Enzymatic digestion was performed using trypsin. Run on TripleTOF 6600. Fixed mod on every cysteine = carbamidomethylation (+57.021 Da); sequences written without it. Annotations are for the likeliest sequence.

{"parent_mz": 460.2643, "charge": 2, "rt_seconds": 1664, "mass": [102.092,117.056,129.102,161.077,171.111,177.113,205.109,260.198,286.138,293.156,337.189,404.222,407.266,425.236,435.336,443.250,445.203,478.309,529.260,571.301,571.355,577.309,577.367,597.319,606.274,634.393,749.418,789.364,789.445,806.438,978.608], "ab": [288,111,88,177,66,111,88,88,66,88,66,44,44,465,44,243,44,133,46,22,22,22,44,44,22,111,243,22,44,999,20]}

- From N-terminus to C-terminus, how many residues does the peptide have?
  Length: 9 residues.

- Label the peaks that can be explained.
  {"260.198": "y2", "407.266": "y3", "478.309": "y4", "577.367": "y5", "634.393": "y6", "749.418": "y7", "806.438": "y8", "171.111": "b2", "286.138": "b3", "129.102": "y1-H2O"}

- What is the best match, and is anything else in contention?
  IGDGVAFLK (0.99)

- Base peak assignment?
  The annotation at m/z 806.438 is y8, which stands for the last 8 residues (GDGVAFLK), charge 1+.

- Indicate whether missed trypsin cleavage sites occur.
  Zero.